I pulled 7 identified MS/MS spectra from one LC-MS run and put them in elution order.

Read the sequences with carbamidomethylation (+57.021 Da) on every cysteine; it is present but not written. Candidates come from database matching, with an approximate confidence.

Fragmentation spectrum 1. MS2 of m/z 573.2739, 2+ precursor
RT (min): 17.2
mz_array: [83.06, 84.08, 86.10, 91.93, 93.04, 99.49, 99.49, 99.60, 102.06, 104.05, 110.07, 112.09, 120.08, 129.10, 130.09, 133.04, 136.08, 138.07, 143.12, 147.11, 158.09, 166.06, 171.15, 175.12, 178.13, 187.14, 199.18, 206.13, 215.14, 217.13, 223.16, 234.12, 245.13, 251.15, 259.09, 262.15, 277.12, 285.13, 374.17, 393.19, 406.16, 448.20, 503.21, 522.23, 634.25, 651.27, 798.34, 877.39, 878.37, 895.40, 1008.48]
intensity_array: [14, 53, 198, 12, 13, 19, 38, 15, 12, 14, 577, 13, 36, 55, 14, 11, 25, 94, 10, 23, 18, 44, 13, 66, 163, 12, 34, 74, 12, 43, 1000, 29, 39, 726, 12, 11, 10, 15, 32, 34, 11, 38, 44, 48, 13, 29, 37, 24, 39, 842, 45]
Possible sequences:
#1 HLPFEEMSR - very high, 99%
Molecular formula: C50H76N14O15S
Protein: Bifunctional glucose-6-phosphate/mannose-6-phosphate isomerase C-terminal domain-containing protein (COPRO5265_1302, B5YA06)
Precursor neutral mass: 1144.533 Da
Fragment ions:
* 86.10 = imm. L/I
* 102.06 = imm. E
* 104.05 = imm. M
* 110.07 = imm. H
* 112.09 = imm. R-NH3
* 120.08 = imm. F
* 158.09 = y1-NH3
* 175.12 = y1
* 217.13 = int PF-CO
* 223.16 = a2
* 245.13 = int PF
* 251.15 = b2
* 259.09 = int EE
* 262.15 = y2
* 277.12 = int FE
* 374.17 = int PFE
* 393.19 = y3
* 406.16 = int FEE
* 448.20 = y7²⁺
* 503.21 = int PFEE
* 522.23 = y4
* 634.25 = y5-NH3
* 651.27 = y5
* 798.34 = y6
* 877.39 = y7-H2O
* 878.37 = y7-NH3
* 895.40 = y7
* 1008.48 = y8

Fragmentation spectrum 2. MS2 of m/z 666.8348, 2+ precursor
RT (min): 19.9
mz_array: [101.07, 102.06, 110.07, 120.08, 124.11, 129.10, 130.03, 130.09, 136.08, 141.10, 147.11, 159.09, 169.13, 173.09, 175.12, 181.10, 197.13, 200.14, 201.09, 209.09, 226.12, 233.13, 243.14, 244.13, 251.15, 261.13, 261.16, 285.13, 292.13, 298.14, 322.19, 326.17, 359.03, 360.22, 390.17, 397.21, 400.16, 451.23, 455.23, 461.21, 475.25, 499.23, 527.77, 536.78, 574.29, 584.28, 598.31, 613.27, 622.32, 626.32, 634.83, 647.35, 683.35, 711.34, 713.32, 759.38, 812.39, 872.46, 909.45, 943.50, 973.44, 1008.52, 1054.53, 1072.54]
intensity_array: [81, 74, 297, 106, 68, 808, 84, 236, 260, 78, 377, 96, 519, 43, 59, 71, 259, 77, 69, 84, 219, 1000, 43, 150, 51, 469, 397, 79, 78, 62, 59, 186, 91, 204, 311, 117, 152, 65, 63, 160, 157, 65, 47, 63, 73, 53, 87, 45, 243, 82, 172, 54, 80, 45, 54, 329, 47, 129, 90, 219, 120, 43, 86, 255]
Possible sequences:
#1 M(+15.99)LEALHFDVNK - very high, 99%
Molecular formula: C59H93N15O18S
Protein: Methenyltetrahydromethanopterin cyclohydrolase (mch, O26867)
Precursor neutral mass: 1331.655 Da
Fragment ions:
* 102.06 = imm. E
* 110.07 = imm. H
* 120.08 = imm. F
* 129.10 = y1-H2O
* 130.09 = y1-NH3
* 147.11 = y1
* 173.09 = int EA-CO
* 197.13 = b2-CH4SO
* 201.09 = int EA
* 233.13 = a2
* 243.14 = y2-H2O
* 244.13 = y2-NH3
* 251.15 = int LH
* 261.13 = b2
* 261.16 = y2
* 285.13 = int HF
* 322.19 = int ALH
* 326.17 = b3-CH4SO
* 360.22 = y3
* 390.17 = b3
* 397.21 = b4-CH4SO
* 400.16 = int HFD
* 451.23 = int EALH
* 461.21 = b4
* 475.25 = y4
* 499.23 = int HFDV
* 527.77 = y9-H2O²⁺
* 536.78 = y9²⁺
* 574.29 = b5
* 622.32 = y5
* 634.83 = precursor-CH4SO²⁺
* 647.35 = b6-CH4SO
* 683.35 = a6
* 711.34 = b6
* 759.38 = y6
* 872.46 = y7
* 909.45 = b8-CH4SO
* 943.50 = y8
* 973.44 = b8
* 1008.52 = b9-CH4SO
* 1054.53 = y9-H2O
* 1072.54 = y9

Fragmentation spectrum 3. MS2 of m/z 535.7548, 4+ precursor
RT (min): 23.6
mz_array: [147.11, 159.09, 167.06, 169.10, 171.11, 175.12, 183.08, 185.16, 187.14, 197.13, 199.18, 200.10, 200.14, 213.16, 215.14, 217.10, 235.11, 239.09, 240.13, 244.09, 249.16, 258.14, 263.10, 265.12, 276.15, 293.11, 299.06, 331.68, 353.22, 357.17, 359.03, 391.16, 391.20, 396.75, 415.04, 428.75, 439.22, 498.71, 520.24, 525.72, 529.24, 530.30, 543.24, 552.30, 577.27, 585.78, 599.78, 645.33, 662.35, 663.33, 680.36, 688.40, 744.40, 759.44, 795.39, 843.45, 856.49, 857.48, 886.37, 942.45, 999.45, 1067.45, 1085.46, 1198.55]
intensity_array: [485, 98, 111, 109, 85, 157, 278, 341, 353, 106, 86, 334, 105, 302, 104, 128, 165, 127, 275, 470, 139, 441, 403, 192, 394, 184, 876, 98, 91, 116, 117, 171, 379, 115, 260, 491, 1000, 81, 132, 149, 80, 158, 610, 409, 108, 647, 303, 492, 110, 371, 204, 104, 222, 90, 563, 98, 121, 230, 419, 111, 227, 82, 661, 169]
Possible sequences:
#1 AQKEHFDDGGIFDQIYEK - very high, 99%
Molecular formula: C96H138N24O32
Protein: Sulfate ABC transporter, periplasmic sulfate-binding protein (Cthe_2531, A3DIF4)
Precursor neutral mass: 2138.990 Da
Fragment ions:
* 147.11 = y1
* 171.11 = int GI
* 183.08 = b2-NH3
* 200.10 = b2
* 235.11 = int FD-CO
* 244.09 = int DQ
* 258.14 = y2-H2O
* 263.10 = int FD
* 265.12 = int YE-CO
* 276.15 = y2
* 293.11 = int YE
* 331.68 = y5-H2O²⁺
* 357.17 = int DQI
* 391.16 = int FDQ
* 439.22 = y3
* 520.24 = int DQIY
* 543.24 = b10²⁺
* 552.30 = y4
* 577.27 = b5-NH3
* 599.78 = b11²⁺
* 662.35 = y5-H2O
* 663.33 = y5-NH3
* 680.36 = y5
* 795.39 = y6
* 942.45 = y7
* 1067.45 = b10-H2O
* 1085.46 = b10
* 1198.55 = b11

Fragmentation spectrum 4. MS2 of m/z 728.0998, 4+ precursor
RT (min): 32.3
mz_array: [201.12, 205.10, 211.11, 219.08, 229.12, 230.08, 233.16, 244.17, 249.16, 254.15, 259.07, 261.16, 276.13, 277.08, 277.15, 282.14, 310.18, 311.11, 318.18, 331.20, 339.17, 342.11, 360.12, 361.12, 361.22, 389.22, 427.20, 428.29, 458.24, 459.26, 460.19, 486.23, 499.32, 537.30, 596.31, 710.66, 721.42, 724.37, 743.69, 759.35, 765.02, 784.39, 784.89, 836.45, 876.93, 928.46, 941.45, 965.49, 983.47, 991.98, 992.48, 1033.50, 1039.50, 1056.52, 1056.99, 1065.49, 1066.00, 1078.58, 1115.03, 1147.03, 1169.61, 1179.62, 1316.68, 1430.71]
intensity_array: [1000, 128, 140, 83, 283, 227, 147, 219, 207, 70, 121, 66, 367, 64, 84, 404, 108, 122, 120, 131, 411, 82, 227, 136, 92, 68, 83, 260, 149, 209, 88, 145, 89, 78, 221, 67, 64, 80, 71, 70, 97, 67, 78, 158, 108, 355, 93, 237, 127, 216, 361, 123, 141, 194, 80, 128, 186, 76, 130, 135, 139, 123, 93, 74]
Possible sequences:
#1 EVAGFLYM(+15.99)TEANHNFLQGFQHGASPK - very high, 99%
Molecular formula: C131H189N35O39S
Protein: Bifunctional glucose-6-phosphate/mannose-6-phosphate isomerase C-terminal domain-containing protein (COPRO5265_1302, B5YA06)
Precursor neutral mass: 2908.370 Da
Fragment ions:
* 201.12 = a2
* 205.10 = int GF
* 211.11 = b2-H2O
* 229.12 = b2
* 233.16 = int FL-CO
* 244.17 = y2
* 249.16 = int LY-CO
* 261.16 = int FL
* 276.13 = int FQ
* 277.15 = int LY
* 282.14 = b3-H2O
* 311.11 = int YM(+15.99)
* 318.18 = int GFL
* 331.20 = y3
* 339.17 = b4-H2O
* 389.22 = int FLQ
* 459.26 = y5
* 486.23 = b5-H2O
* 596.31 = y6
* 710.66 = y19³⁺
* 724.37 = y7
* 765.02 = y20³⁺
* 784.39 = y14²⁺
* 784.89 = y14²⁺ M+1
* 876.93 = y16²⁺
* 928.46 = y9
* 941.45 = y17²⁺
* 983.47 = y18-NH3²⁺
* 991.98 = y18²⁺
* 992.48 = y18²⁺ M+1
* 1033.50 = y19-CH4SO²⁺
* 1039.50 = y10-NH3
* 1056.52 = y10
* 1056.99 = y19-NH3²⁺
* 1065.49 = y19²⁺
* 1066.00 = y19²⁺ M+1
* 1115.03 = y20-CH4SO²⁺
* 1147.03 = y20²⁺
* 1169.61 = y11
* 1316.68 = y12
* 1430.71 = y13

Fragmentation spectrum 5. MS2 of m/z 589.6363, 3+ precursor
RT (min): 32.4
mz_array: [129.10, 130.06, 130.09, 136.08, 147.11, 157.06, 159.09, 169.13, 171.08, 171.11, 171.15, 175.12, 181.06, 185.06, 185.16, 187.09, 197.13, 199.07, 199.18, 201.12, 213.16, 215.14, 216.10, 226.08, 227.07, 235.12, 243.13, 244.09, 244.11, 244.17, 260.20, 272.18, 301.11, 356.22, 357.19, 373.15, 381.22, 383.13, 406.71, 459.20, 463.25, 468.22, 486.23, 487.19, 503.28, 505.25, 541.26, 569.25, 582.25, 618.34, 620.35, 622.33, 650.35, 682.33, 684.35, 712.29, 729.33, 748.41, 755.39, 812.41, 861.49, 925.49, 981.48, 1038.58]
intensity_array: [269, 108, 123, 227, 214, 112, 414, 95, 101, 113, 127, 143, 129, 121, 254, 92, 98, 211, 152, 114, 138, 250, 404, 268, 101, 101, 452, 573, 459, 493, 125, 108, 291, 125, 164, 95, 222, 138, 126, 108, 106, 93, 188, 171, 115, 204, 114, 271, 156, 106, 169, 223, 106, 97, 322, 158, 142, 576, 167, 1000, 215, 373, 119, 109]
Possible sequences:
#1 NEGWIEILGAGM(+15.99)VHPK - very high, 99%
Molecular formula: C79H123N21O23S
Precursor neutral mass: 1765.887 Da
Fragment ions:
* 129.10 = y1-H2O
* 130.09 = y1-NH3
* 147.11 = y1
* 159.09 = imm. W
* 171.11 = int LG
* 215.14 = int IE-CO
* 216.10 = a2
* 226.08 = b2-H2O
* 227.07 = b2-NH3
* 235.12 = int HP
* 243.13 = int IE
* 244.09 = b2
* 244.11 = int GW
* 244.17 = y2
* 301.11 = b3
* 356.22 = int IEI
* 357.19 = int GWI
* 373.15 = int EGW
* 381.22 = y3
* 406.71 = y8²⁺
* 459.20 = a4
* 463.25 = y9²⁺
* 486.23 = int EGWI
* 487.19 = b4
* 620.35 = y6-CH4SO
* 684.35 = y6
* 712.29 = b6-NH3
* 748.41 = y8-CH4SO
* 755.39 = y7
* 812.41 = y8
* 861.49 = y9-CH4SO
* 925.49 = y9
* 1038.58 = y10

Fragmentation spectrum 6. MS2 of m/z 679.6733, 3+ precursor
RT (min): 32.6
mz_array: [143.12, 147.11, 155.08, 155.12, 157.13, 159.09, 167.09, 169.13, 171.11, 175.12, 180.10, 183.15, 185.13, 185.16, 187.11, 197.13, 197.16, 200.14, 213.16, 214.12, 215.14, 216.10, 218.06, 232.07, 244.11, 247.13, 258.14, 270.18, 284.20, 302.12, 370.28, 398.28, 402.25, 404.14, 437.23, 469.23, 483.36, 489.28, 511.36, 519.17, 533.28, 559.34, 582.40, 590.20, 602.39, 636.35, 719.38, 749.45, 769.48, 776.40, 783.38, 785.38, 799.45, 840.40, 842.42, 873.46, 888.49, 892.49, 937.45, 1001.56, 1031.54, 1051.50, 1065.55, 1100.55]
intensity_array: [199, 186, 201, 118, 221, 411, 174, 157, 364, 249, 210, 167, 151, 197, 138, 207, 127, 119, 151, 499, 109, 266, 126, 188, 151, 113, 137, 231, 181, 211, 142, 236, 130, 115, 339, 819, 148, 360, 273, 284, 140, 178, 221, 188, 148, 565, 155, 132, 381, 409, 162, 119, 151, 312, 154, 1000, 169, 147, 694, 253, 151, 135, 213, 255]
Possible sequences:
#1 KVAVIACGWDPGM(+15.99)FSLNR - very high, 99%
Molecular formula: C90H141N25O25S2
Protein: Meso-diaminopimelate D-dehydrogenase (ddh, A3DDX7)
Precursor neutral mass: 2035.998 Da
Fragment ions:
* 159.09 = imm. W
* 175.12 = y1
* 270.18 = int VAV
* 284.20 = int AVI
* 302.12 = int PGM(+15.99)
* 370.28 = a4
* 398.28 = b4
* 402.25 = y3
* 404.14 = int CGW
* 437.23 = y8-CH4SO²⁺
* 469.23 = y8²⁺
* 483.36 = a5
* 489.28 = y4
* 511.36 = b5
* 519.17 = int CGWD
* 582.40 = b6
* 636.35 = y5
* 719.38 = y6-CH4SO
* 776.40 = y7-CH4SO
* 783.38 = y6
* 799.45 = b8
* 840.40 = y7
* 873.46 = y8-CH4SO
* 937.45 = y8
* 1100.55 = b10

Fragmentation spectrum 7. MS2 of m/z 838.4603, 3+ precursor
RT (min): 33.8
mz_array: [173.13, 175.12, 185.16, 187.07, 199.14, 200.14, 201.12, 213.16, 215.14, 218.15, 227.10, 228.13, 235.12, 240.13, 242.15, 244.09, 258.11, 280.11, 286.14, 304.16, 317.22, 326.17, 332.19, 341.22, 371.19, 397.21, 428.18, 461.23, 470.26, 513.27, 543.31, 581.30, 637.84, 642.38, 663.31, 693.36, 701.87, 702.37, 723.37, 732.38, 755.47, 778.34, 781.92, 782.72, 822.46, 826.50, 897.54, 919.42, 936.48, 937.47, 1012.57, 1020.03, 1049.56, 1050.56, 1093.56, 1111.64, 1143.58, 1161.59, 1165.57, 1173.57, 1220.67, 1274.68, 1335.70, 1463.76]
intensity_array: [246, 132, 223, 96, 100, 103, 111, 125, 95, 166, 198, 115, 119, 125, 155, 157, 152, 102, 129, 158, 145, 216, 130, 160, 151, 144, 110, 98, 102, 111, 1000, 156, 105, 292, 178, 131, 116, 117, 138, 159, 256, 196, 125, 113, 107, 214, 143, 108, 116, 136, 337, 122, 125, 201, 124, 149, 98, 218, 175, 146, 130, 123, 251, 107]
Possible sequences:
#1 EKAPHLAIDGELQVDAAIVPEVAK - high, 90%
Molecular formula: C112H185N29O36
Protein: Phosphate acetyltransferase (pta, O52593)
Precursor neutral mass: 2512.359 Da
Fragment ions:
* 200.14 = y2-H2O
* 201.12 = y2-NH3
* 218.15 = y2
* 240.13 = b2-H2O
* 258.11 = int DAA
* 286.14 = int IDG
* 317.22 = y3
* 326.17 = int VPE
* 341.22 = int LQV
* 371.19 = int ELQ
* 397.21 = int PEVA
* 470.26 = int ELQV
* 543.31 = y5
* 581.30 = b11²⁺
* 637.84 = b12²⁺
* 642.38 = y6
* 693.36 = b13-NH3²⁺
* 701.87 = b13²⁺
* 702.37 = b13²⁺ M+1
* 755.47 = y7
* 826.50 = y8
* 897.54 = y9
* 1012.57 = y10
* 1111.64 = y11
* 1143.58 = b11-H2O
* 1161.59 = b11
* 1274.68 = b12

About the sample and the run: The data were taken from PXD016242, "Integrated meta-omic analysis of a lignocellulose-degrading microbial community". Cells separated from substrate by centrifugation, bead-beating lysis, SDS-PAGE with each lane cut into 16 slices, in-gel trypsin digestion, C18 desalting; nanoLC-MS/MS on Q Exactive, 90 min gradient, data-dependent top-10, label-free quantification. The protease used was trypsin. The fragmentation method was HCD, and the measurements were made on Q Exactive.